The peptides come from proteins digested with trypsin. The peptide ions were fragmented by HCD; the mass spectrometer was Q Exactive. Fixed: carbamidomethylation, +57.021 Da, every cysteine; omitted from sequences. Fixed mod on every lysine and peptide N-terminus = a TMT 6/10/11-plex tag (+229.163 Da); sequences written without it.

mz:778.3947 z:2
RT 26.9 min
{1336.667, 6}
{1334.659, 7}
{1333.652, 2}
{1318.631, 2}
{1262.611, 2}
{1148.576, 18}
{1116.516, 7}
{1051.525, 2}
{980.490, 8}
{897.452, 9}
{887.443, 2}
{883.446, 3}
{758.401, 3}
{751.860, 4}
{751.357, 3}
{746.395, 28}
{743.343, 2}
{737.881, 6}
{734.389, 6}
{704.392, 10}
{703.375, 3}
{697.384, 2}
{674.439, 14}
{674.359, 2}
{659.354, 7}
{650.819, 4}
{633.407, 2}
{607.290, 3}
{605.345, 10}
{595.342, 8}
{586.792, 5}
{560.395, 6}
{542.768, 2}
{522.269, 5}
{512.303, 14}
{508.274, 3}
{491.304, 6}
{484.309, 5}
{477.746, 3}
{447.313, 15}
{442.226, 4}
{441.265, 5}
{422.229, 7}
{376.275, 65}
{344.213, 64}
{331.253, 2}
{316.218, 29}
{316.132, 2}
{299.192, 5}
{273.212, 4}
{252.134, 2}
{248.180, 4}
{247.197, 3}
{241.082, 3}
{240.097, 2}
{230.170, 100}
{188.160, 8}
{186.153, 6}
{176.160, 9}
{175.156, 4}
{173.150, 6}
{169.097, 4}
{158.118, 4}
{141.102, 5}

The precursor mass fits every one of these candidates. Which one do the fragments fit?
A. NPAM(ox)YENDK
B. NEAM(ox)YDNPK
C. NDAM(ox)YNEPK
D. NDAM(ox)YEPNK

Answer: A
b and y ions matched: 8 for A, 2 for B, 2 for C and 2 for D.

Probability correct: 99%
Ion assignments: [(230.170, "whole tag"), (316.132, "internal PAM(ox)"), (316.218, "a1"), (344.213, "b1"), (376.275, "y1"), (441.265, "b2"), (484.309, "a3"), (491.304, "y2"), (512.303, "b3"), (595.342, "b4-CH4SO"), (605.345, "y3"), (734.389, "y4"), (746.395, "p-CH4SO 2+"), (758.401, "b5-CH4SO"), (887.443, "b6-CH4SO"), (897.452, "y5"), (980.490, "y6-CH4SO"), (1051.525, "y7-CH4SO"), (1116.516, "b8-CH4SO"), (1148.576, "y8-CH4SO")]